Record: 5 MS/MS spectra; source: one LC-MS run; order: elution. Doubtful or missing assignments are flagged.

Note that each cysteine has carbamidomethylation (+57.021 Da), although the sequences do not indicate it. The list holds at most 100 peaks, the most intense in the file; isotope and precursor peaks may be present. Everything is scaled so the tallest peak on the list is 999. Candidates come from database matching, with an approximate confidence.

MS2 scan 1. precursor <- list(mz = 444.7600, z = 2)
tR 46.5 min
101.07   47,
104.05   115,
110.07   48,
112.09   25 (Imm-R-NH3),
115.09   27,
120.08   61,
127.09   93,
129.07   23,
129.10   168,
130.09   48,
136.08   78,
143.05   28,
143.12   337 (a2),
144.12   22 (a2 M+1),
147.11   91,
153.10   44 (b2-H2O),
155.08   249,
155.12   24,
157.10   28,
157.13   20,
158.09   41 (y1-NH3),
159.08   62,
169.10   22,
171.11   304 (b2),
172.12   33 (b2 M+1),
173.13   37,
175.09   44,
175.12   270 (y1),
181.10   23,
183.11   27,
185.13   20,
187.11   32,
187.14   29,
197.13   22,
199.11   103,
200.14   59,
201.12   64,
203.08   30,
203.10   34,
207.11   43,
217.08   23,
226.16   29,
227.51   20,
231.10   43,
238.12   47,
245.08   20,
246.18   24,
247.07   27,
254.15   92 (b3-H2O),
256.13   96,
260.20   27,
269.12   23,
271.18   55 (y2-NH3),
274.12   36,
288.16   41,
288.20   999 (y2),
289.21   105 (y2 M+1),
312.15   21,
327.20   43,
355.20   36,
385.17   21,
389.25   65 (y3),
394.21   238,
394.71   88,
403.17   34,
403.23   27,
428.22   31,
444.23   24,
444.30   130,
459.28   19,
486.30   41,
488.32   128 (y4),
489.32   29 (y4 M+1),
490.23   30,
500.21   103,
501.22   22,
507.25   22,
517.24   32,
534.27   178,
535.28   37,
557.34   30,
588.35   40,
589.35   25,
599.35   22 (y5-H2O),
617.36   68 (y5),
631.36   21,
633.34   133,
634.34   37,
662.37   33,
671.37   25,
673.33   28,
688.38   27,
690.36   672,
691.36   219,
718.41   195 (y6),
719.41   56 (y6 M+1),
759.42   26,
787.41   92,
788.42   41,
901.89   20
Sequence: GITEVTIR - probable
PTMs: none
Bond coverage: 6 of 7
Measured neutral mass: 887.505 Da
Residues whose order the peaks leave open: G1-I2
Likely co-fragmented peptide: TPGVMDIR (2+), giving 199.11 (b2); 256.13 (b3); 403.23 (y3); 534.27 (y4); 633.34 (y5); 690.36 (y6); 787.41 (y7)

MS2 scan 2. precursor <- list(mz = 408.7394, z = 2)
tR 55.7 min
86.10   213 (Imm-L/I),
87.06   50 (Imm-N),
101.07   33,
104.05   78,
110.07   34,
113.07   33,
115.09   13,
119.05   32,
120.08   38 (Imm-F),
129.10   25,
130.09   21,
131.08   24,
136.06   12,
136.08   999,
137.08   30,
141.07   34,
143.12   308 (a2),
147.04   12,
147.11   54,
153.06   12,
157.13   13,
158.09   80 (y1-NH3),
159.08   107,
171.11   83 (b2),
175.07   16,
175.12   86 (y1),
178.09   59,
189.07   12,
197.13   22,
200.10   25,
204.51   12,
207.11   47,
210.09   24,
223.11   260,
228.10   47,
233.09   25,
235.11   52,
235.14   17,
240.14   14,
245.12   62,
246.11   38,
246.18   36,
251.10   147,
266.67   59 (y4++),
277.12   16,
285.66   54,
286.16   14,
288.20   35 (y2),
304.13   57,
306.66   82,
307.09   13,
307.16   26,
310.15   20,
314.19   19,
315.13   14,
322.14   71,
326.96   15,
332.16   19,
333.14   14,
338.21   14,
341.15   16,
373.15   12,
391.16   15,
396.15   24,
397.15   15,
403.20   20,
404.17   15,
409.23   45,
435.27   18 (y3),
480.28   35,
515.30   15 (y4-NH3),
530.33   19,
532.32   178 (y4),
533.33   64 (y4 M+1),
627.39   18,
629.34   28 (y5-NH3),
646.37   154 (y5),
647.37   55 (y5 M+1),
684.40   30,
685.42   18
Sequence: AVNPFLR - probable
PTMs: none
Bond coverage: 5 of 6
Measured neutral mass: 815.464 Da
Residues whose order the peaks leave open: A1-V2

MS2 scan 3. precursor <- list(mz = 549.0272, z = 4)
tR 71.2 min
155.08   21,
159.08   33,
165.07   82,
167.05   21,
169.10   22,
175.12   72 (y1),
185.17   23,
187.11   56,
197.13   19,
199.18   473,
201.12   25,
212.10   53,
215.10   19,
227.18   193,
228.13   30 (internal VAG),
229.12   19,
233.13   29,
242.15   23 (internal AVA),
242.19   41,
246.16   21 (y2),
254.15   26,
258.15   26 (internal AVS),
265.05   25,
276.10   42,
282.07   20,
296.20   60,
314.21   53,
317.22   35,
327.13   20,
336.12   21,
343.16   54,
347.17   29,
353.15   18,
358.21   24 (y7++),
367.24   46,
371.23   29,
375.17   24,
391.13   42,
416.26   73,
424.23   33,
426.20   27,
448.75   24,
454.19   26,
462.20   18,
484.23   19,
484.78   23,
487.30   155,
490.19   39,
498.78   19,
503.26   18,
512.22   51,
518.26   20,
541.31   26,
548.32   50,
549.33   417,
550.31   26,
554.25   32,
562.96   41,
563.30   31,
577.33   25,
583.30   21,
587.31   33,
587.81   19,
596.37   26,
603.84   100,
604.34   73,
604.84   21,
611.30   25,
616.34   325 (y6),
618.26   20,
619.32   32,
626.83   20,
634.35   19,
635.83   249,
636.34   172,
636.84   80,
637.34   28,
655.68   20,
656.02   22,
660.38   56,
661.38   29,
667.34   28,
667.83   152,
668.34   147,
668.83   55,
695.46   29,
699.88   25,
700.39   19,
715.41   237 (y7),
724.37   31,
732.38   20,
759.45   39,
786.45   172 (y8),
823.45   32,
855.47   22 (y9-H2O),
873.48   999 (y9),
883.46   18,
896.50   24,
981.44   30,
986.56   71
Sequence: GAAQELGM(+15.99)STTAVSSAVAGLEAR - possible
Measured neutral mass: 2192.080 Da

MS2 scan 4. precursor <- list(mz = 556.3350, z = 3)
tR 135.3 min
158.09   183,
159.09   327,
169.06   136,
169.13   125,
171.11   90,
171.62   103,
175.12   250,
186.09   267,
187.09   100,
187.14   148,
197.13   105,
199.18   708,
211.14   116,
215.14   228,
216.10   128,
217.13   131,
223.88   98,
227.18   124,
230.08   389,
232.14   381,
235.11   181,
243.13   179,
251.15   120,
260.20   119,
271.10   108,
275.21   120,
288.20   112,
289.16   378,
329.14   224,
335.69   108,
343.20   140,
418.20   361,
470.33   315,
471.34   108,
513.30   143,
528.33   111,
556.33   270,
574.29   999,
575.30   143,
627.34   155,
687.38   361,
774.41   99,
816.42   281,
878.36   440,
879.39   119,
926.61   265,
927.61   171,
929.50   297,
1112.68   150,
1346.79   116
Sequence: unassigned
Measured neutral mass: 1665.983 Da
Several fragments fit a peptide of similar m/z: GQTLQVLLELGVEGGR (3+), giving 175.12 (y1); 186.09 (b2); 232.14 (y2); 289.16 (y3); 418.20 (y4); 574.29 (y6); 687.38 (y7); 816.42 (y8); 929.50 (y9)

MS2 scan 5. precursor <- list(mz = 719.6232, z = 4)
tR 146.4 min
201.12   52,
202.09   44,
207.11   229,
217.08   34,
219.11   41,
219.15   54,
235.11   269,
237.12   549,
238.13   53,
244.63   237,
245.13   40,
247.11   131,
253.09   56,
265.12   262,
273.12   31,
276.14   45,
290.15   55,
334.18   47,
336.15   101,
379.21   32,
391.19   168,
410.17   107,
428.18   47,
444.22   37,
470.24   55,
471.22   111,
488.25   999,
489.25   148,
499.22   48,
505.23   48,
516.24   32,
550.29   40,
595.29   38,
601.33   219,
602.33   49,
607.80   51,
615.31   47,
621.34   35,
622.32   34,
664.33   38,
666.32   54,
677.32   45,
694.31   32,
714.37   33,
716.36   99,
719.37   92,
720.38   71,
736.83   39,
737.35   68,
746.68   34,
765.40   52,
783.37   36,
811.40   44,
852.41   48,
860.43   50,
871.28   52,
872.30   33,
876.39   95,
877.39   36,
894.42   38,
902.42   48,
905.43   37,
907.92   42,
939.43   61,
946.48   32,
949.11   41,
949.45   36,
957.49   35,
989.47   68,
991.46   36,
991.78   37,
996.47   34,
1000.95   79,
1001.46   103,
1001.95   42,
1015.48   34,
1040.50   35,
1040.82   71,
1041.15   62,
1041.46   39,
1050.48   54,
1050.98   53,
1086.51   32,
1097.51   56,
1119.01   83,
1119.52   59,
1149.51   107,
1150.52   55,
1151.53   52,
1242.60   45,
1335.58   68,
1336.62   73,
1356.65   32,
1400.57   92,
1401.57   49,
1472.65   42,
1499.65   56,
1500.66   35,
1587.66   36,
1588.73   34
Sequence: none found
Measured neutral mass: 2874.464 Da

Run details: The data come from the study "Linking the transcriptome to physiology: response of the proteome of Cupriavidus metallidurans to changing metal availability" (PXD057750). The sample material stems from Cupriavidus metallidurans CH34. Digest: trypsin. Acquisition: HCD on Orbitrap Exploris 480.